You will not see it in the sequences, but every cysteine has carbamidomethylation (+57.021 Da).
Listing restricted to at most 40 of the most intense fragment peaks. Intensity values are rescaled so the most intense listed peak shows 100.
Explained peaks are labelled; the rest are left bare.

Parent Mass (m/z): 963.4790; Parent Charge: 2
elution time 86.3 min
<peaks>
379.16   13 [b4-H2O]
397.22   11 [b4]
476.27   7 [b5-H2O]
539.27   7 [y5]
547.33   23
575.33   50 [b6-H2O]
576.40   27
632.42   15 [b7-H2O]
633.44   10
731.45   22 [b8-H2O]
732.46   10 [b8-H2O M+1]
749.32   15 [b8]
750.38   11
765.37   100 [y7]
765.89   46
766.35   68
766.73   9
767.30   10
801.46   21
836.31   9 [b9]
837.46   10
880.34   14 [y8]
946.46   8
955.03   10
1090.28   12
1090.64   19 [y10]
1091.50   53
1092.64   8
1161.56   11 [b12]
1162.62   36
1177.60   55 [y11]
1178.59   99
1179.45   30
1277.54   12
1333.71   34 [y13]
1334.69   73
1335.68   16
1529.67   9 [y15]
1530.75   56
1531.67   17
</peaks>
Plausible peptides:
#1 EPVAPVGVSPLDPEGYSGR, 90%
PTMs: none
Formula: C85H132N22O29
Calculated mass: 1924.9531 Da
Error: -5.0 ppm
Matched intensity: 38%
Bonds covered: 7 of 18
Source protein: Uncharacterized protein (AB1Y20_017486, A0AB34JLF0)
Protein positions: 23-41
Precursor neutral mass: 1924.943 Da
Residues the ladder does not order: E1-A4, P5-V6, G7-V8, P10-L11, P13-E14, G15-R19

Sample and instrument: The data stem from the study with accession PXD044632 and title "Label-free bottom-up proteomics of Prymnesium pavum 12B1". organism=Prymnesium parvum. Sample details: strain: 12B1; material: lyophilized cell pellet; extract: tryptic peptides (urea/SDS lysate). The digest was prepared with trypsin. Instrument: Orbitrap Fusion; fragmentation: CID. Low-resolution MS/MS; allow 0.5 m/z on fragment masses.